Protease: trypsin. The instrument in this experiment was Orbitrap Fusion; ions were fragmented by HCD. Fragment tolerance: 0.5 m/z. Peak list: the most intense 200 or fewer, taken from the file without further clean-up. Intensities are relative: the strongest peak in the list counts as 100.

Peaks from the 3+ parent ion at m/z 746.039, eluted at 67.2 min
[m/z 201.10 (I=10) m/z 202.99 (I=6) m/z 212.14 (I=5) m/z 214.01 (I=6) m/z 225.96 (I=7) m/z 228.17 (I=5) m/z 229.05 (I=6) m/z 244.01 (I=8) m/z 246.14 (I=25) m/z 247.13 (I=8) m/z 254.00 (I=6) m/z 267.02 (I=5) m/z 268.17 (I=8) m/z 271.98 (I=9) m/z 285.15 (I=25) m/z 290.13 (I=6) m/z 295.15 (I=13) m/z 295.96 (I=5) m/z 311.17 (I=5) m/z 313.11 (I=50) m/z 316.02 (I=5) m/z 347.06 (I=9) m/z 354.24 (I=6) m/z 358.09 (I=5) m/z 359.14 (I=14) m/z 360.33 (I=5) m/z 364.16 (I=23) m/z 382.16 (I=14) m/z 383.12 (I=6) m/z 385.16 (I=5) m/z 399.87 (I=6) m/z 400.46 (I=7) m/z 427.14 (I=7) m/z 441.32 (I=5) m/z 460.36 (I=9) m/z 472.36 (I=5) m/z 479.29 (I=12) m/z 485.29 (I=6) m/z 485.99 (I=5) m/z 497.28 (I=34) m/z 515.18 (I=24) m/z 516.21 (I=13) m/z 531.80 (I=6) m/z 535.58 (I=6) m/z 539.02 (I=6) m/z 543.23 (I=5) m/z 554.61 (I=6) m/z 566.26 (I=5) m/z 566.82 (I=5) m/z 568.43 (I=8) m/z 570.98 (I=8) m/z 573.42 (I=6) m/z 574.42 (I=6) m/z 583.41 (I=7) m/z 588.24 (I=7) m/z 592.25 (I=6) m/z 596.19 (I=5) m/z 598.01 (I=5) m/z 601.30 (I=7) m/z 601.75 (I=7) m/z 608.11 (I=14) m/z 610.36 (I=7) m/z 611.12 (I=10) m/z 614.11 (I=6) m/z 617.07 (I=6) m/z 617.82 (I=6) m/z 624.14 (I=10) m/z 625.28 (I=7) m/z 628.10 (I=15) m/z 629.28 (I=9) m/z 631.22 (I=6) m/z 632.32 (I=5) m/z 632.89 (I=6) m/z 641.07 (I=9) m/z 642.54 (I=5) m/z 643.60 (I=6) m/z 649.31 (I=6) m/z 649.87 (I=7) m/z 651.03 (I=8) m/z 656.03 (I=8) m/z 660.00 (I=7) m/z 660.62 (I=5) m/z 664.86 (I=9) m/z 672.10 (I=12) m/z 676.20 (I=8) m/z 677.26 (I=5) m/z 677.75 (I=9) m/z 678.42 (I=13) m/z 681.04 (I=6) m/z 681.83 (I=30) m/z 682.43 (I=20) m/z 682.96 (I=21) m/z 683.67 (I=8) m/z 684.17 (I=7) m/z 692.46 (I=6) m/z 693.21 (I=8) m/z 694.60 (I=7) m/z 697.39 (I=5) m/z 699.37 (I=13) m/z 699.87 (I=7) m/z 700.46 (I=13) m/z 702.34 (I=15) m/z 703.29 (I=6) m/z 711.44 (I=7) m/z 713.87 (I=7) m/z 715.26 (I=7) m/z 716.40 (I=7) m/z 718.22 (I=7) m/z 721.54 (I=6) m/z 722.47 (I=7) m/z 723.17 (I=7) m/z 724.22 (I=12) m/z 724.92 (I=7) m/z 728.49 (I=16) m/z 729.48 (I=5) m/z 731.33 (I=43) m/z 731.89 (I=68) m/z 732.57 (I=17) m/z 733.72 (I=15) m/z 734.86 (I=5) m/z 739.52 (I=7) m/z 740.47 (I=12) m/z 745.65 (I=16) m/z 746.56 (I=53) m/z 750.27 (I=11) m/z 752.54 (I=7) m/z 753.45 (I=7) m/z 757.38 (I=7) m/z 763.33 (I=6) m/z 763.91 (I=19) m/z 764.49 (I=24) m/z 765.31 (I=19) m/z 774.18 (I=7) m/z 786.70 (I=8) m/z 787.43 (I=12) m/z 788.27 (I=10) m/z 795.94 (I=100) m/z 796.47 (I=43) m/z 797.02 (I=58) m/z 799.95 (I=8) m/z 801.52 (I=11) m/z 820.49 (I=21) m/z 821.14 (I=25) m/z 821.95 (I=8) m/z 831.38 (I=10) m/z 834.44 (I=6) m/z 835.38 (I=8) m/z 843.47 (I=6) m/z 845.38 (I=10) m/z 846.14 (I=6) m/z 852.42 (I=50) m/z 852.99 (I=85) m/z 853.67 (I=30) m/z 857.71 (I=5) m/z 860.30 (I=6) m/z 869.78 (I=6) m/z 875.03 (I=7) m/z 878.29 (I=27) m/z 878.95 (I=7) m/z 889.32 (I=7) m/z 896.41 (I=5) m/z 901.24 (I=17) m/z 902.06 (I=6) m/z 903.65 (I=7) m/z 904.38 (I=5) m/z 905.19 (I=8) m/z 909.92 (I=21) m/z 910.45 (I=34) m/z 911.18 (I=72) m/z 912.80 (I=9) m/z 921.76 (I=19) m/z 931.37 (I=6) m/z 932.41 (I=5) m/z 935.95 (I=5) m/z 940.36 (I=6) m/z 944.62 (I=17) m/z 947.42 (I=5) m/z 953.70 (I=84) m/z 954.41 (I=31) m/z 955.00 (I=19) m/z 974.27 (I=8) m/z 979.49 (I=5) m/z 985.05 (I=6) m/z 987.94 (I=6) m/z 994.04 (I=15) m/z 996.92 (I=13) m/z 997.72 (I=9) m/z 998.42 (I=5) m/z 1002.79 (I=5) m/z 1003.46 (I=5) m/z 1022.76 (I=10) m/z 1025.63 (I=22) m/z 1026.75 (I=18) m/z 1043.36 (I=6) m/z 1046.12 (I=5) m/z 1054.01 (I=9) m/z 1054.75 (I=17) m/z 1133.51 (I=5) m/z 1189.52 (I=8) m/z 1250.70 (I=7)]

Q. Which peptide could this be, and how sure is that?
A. EGGSSDLEVDRLM(ox)EELTLVK (confidence 99%)

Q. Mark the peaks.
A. 795.94 is y(13)^2, 953.70 is y(16)^2, 731.89 is y(12)^2, 313.11 is b(4)-H2O, 852.42 is y(14)^2, 910.45 is y(15)^2, 681.83 is y(11)^2, 246.14 is y(2), 515.18 is b(6)-H2O, 1025.63 is y(18)^2, 702.34 is y(6), 359.14 is y(3), 996.92 is y(17)^2, 831.38 is y(7), 460.36 is y(4), 1054.01 is y(19)^2, 244.01 is b(3)

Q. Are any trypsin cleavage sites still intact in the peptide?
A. Yes, 1: after R11.

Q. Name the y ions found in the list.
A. y2, y3, y4, y6, y7, y11, y12, y13, y14, y15, y16, y17, y18 and y19.

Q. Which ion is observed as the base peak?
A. Peak m/z 795.94 -> y(13)^2: the last 13 residues (EVDRLMEELTLVK), charge 2+.

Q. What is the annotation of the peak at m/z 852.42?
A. At m/z 852.42: y(14)^2, corresponding to the last 14 residues (LEVDRLMEELTLVK), charge 2+.